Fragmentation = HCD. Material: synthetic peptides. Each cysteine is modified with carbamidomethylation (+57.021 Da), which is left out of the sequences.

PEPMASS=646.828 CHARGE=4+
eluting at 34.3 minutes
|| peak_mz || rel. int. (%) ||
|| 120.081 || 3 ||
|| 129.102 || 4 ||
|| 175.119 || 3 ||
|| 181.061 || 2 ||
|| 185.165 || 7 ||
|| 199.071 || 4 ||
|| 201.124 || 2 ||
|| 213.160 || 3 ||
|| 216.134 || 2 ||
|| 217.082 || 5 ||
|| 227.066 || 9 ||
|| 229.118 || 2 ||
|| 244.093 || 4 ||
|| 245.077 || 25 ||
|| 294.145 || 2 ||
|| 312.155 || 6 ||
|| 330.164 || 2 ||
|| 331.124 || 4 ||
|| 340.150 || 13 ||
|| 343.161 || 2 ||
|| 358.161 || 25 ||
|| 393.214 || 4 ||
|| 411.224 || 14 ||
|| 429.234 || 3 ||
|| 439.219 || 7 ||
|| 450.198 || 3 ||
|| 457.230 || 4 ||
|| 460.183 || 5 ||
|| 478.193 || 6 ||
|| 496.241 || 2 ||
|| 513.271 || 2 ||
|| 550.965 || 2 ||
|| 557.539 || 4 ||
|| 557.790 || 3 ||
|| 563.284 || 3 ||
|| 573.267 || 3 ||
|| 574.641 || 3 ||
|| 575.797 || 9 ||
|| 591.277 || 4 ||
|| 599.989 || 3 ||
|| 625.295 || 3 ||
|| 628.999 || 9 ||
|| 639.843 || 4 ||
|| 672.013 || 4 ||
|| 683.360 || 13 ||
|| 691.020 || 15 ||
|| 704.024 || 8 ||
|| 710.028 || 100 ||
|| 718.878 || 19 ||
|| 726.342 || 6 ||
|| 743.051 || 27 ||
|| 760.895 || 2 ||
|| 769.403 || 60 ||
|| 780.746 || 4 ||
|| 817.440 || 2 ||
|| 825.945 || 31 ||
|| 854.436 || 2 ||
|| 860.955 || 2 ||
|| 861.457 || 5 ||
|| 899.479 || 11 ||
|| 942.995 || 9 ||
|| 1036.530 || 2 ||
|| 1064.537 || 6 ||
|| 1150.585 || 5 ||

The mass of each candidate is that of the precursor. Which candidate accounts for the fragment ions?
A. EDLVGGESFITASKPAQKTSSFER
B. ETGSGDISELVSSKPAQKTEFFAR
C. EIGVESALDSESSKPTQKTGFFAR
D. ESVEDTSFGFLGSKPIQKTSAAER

Best fit: A
Matching the b and y ions to the spectrum gives 26 for A, 1 for B, 1 for C and 2 for D.

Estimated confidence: 99%
Ion assignments: 710.028: y20^3, 769.403: y14^2, 825.945: y15^2, 743.051: y21^3, 358.161: b3, 245.077: b2, 718.878: y13^2, 691.020: y19^3, 340.150: b3-H2O, 683.360: y12^2, 899.479: y16^2, 942.995: y17^2, 575.797: y10^2, 628.999: y17^3, 227.066: b2-H2O, 439.219: b4-H2O, 185.165: int(LV-CO), 726.342: y6, 1064.537: y20^2, 1150.585: y10, 217.082: a2, 639.843: y11^2, 780.746: y22^3, 457.230: b4, 331.124: int(GGES), 557.539: y21^4, 672.013: y18^3, 244.093: int(GGE), 429.234: a4, 120.081: imm F, 599.989: y16^3, 557.790: y21^4 isotope, 625.295: y5, 213.160: int(LV), 175.119: y1, 216.134: int(SK), 513.271: y14^3, 854.436: y7, 343.161: int(VGGE), 550.965: y15^3, 201.124: int(DL-CO), 496.241: b5-H2O, 760.895: y14-NH3^2, 330.164: a3, 229.118: int(DL)